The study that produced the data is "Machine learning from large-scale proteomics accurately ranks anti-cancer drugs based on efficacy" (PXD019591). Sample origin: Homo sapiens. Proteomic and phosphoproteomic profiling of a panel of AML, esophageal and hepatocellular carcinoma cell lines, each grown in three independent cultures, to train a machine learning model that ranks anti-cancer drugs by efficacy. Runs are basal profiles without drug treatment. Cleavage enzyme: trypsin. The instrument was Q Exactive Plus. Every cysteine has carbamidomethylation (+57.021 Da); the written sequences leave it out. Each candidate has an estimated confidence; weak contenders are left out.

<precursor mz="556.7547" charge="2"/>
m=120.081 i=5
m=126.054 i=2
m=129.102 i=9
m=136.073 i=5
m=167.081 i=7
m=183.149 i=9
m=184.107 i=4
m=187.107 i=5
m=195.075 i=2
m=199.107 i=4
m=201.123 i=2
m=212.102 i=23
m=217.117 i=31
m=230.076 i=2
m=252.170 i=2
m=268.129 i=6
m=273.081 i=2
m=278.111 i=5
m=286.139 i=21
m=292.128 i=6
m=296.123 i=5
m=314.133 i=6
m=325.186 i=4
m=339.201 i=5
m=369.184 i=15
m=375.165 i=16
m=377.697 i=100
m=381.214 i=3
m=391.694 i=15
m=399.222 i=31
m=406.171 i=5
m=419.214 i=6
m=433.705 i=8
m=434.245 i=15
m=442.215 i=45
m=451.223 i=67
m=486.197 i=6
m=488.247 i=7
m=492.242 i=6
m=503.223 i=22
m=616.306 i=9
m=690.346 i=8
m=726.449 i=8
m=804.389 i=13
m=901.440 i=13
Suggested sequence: IPNYQLS[+79.9663]PT
Estimated probability: 98%
Other contenders: n/a
Monoisotopic mass: 1111.4951 Da
Mass error: -0.2 ppm
Backbone bonds with an ion: 4 of 8
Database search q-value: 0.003
Organism: Homo sapiens
Precursor neutral mass: 1111.495 Da
Termini: one end was not made by the enzyme
Stretches of unproven order: I1-N3, L6-S7, P8-T9
Peak annotations:
y2	217.117
b3	325.186
b4	488.247
b5	616.306
y2-H2O	199.107
y3-H3PO4	286.139
y4-H3PO4	399.222
y6-H3PO4	690.346
y7-H3PO4	804.389
y8-H3PO4	901.440
a2	183.149
int PNY	375.165
int NYQ	406.171
int PNYQ	503.223